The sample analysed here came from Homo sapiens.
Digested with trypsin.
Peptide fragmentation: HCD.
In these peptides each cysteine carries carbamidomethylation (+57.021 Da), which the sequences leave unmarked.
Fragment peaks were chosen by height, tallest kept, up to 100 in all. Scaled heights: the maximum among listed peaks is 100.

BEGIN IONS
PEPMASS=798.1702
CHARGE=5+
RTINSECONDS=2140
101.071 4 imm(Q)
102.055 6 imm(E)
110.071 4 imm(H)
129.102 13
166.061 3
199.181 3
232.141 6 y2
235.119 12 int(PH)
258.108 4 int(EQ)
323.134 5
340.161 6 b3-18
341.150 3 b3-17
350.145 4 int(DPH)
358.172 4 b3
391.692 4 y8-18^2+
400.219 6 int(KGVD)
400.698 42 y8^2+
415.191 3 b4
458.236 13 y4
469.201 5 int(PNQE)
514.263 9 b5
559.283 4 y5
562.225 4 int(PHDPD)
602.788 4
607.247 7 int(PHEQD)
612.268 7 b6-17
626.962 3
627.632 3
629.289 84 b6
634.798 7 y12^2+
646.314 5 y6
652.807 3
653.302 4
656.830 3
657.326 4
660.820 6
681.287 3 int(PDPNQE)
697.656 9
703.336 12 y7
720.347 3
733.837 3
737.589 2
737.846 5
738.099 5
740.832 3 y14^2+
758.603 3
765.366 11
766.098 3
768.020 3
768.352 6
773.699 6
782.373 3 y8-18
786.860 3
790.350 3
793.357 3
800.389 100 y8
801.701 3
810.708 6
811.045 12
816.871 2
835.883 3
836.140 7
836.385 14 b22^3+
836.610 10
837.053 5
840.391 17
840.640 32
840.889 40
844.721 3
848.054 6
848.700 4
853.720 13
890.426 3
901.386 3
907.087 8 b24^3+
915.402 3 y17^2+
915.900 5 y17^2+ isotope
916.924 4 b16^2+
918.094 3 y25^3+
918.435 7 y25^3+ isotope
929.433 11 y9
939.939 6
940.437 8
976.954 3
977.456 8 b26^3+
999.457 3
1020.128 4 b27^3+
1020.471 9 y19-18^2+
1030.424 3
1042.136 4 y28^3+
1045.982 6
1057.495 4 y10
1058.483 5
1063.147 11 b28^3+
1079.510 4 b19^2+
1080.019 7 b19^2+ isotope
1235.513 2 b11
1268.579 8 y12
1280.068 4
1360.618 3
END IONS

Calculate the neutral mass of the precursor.
From (m/z − 1.00728) × 5 we get 3985.815 Da.

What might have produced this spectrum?
DNKGVDPHEQDIRAEQPVEPHDPDPNQEPGSTPEGR
Conf.: near certain, 99%
Other candidates: -

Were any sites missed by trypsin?
2 skipped, after K3 and R13.